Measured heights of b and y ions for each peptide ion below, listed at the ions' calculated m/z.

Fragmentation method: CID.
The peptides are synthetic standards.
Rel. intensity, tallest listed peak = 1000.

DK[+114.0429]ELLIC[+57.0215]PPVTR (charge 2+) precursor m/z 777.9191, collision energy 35
276.1666 / 40 y2
358.1721 / 70 b2
375.2350 / 60 y3
413.7371 / 10 b6²⁺
421.7313 / 20 y7²⁺
472.2878 / 50 y4
478.2733 / 20 y8²⁺
487.2147 / 120 b3
569.3406 / 900 y5
590.8052 / 10 b9²⁺
599.3367 / 30 y10²⁺
600.2988 / 150 b4
640.3394 / 20 b10²⁺
690.8632 / 20 b11²⁺
713.3828 / 380 b5
720.4056 / 230 y11²⁺
729.3712 / 1000 y6
826.4669 / 610 b6
842.4553 / 550 y7
955.5394 / 290 y8
986.4976 / 530 b7
1068.6234 / 170 y9
1083.5503 / 30 b8
1180.6030 / 10 b9
1197.6660 / 130 y10
1279.6715 / 40 b10
1380.7191 / 30 b11

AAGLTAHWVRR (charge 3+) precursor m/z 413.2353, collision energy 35
143.0815 / 60 b2
200.1030 / 20 b3
313.1870 / 20 b4
377.2170 / 20 y5²⁺
404.7086 / 220 b8²⁺
463.2594 / 200 y7²⁺
519.8014 / 50 y8²⁺
548.3121 / 1000 y9²⁺
583.8307 / 70 y10²⁺

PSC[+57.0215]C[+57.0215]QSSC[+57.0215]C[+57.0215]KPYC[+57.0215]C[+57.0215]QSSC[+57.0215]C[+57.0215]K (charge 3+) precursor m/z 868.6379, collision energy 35
307.1435 / 164 y2
321.1227 / 45 y5²⁺
345.1227 / 30 b3
465.1673 / 45 y7²⁺
467.1741 / 179 y3
505.1534 / 75 b4
545.1827 / 30 y8²⁺
554.2061 / 239 y4
626.7143 / 119 y9²⁺
633.2119 / 791 b5
641.2382 / 164 y5
675.2407 / 433 y10²⁺
720.2440 / 75 b6
739.2882 / 224 y11²⁺
758.2778 / 239 b12²⁺
769.2968 / 104 y6
807.2760 / 179 b7
819.3035 / 418 y12²⁺
838.2932 / 911 b13²⁺
899.3188 / 134 y13²⁺
929.3274 / 269 y7
942.8348 / 418 y14²⁺
967.3066 / 30 b8
982.3378 / 60 b15²⁺
986.3508 / 627 y15²⁺
1025.8538 / 15 b16²⁺
1050.3801 / 194 y16²⁺
1089.3580 / 448 y8
1127.3373 / 134 b9
1210.4108 / 627 y18²⁺
1229.4004 / 30 b19²⁺
1252.4214 / 119 y9
1253.9268 / 269 y19²⁺
1255.4323 / 328 b10
1349.4741 / 1000 y10
1352.4850 / 45 b11
1515.5483 / 30 b12
1835.6096 / 30 b14

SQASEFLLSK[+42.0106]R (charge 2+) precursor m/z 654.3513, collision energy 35
216.0979 / 110 b2
287.1350 / 90 b3
345.2245 / 200 y2
374.1670 / 30 b4
432.2565 / 1000 y3
467.7715 / 20 y7²⁺
503.2096 / 90 b5
545.3406 / 560 y4
546.8060 / 130 y9²⁺
610.8353 / 20 y10²⁺
658.4246 / 50 y5
763.3621 / 240 b7
805.4930 / 430 y6
876.4462 / 420 b8
934.5356 / 150 y7
963.4782 / 110 b9
1021.5677 / 270 y8
1092.6047 / 430 y9
1133.5837 / 70 b10

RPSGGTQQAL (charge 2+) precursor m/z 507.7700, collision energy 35
203.1390 / 60 y2
254.1611 / 30 b2
331.1976 / 30 y3
342.6748 / 20 b7²⁺
398.2146 / 50 b4
406.7041 / 220 b8²⁺
442.2227 / 1000 b9²⁺
556.2838 / 20 b6
684.3423 / 90 b7
761.3788 / 20 y8
812.4009 / 150 b8
883.4380 / 50 b9